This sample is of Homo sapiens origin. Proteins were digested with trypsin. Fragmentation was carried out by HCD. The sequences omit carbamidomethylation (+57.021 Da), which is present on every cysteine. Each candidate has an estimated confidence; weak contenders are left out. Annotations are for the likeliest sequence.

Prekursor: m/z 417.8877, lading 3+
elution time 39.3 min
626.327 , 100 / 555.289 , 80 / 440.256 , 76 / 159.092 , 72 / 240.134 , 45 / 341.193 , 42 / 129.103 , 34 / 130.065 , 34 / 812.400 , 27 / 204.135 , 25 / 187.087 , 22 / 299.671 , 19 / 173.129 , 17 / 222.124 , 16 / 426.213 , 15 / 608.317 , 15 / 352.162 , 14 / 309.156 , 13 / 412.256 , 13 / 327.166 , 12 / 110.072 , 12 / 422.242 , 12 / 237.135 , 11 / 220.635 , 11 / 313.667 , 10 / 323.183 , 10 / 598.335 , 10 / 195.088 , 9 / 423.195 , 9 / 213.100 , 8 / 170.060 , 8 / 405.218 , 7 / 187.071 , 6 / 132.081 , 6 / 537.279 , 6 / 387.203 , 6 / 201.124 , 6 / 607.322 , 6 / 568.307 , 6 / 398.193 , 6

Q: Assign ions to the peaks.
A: H immonium (110.072) | y1-18 (129.103) | W immonium (159.092) | internal SL-28 (173.129) | internal AD (187.071) | internal HG (195.088) | internal SL (201.124) | y2 (204.135) | y4^2+ (220.635) | b2-18 (222.124) | internal VH (237.135) | b2 (240.134) | b3-18 (309.156) | b5^2+ (313.667) | y3-18 (323.183) | b3 (327.166) | y3 (341.193) | internal DVH (352.162) | internal SLW (387.203) | b4-18 (422.242) | y5-18 (537.279) | y5 (555.289) | a5 (598.335) | b5-18 (608.317) | b5 (626.327) | b7 (812.400)

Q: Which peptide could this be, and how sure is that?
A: [Gln->pyro-Glu]-QKSLWADVHGK
Conf.: secure

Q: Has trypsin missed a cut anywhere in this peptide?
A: The missed-cleavage count is 1, with no cut after K2.

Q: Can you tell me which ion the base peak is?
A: It is b5 at m/z 626.327: the first 5 residues (QKSLW), charge 1+.

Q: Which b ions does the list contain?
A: b2, b3, b5 and b7.